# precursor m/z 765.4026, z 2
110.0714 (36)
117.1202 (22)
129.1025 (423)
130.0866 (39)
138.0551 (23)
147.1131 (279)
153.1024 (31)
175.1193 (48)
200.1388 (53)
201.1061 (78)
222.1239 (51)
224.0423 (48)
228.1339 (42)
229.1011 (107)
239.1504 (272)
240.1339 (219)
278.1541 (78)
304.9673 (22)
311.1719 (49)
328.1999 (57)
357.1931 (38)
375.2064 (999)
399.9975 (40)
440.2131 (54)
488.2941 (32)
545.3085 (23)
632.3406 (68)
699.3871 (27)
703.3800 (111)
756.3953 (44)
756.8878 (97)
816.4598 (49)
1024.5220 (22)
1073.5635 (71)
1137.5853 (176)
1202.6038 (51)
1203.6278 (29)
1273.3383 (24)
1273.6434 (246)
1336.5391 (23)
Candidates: {"QKAEEQIASGIPMK": 0.99}
Formula: C65H112N18O22S | Theoretical neutral mass: 1528.7919 Da | Precursor mass error: -0.8 ppm | Share of listed intensity explained: 89% | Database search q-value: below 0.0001 | From protein: NADPH-dependent reductase BacG (bacG, P39644) | Position in protein: 208-221 | Organism: Bacillus subtilis
Labelled peaks: 147.1131 [y1]; 278.1541 [y2]; 375.2064 [y3]; 488.2941 [y4]; 545.3085 [y5]; 632.3406 [y6]; 703.3800 [y7]; 816.4598 [y8]; 1073.5635 [y10]; 1202.6038 [y11]; 1273.6434 [y12]; 328.1999 [b3]; 129.1025 [y1-18]; 130.0866 [y1-17]; 357.1931 [y3-18]; 239.1504 [b2-18]; 240.1339 [b2-17]; 311.1719 [b3-17]; 440.2131 [b4-17]; 1024.5220 [b10-18]; 1137.5853 [b11-18]; 756.3953 [precursor-18^2]; 756.8878 [precursor-17^2]; 200.1388 [internal KA]; 201.1061 [internal PM-28]; 229.1011 [internal PM]

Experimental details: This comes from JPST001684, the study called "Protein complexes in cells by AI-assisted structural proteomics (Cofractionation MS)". Taxonomy: Bacillus subtilis subsp. subtilis str. 168. Sample conditions: strain: 168. Peptides were produced with trypsin as the protease. For these measurements the instrument was Q Exactive.